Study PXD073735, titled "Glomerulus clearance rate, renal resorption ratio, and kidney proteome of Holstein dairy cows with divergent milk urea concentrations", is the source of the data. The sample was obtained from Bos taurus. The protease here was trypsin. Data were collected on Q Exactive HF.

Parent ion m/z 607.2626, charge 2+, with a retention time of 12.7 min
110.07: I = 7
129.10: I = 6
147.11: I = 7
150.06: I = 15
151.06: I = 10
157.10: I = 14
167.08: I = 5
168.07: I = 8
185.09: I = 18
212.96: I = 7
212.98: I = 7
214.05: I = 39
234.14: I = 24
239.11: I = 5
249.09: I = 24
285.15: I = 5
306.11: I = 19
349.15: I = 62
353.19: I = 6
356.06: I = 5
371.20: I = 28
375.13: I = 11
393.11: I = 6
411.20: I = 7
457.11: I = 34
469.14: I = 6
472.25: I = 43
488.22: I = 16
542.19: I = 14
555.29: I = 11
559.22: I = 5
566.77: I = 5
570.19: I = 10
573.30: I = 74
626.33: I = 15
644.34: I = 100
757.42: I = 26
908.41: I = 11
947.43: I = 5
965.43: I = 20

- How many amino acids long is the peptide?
  Residues: 11.

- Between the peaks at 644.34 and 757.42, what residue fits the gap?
  The residue mass of leucine or isoleucine (L/I) is 113.08, which matches the gap of 113.08.

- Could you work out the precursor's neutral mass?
  Neutral mass = 2 × (m/z − 1.00728) = 1212.511 Da.

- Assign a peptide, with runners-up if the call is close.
  TM[+15.9949]GC[+47.9847]LATTHSK
Certainty: good, 90%

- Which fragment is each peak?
  y6 644.34
y5 573.30
y4 472.25
b4 457.11
y3 371.20
y7 757.42
b2 249.09
y2 234.14
y9 965.43
b3 306.11
b2-CH4SO 185.09
y6-H2O 626.33
a5 542.19
y8 908.41
y5-H2O 555.29
b5 570.19
y1 147.11
imm(H) 110.07
int. ATTH 411.20
y1-H2O 129.10
y3-H2O 353.19
int. M[+15.9949]GC[+47.9847]L 469.14
b4-CH4SO 393.11
int. TH 239.11
int. M[+15.9949]GC[+47.9847] 356.06
y9-H2O 947.43

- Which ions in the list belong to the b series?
  b2, b3, b4 and b5.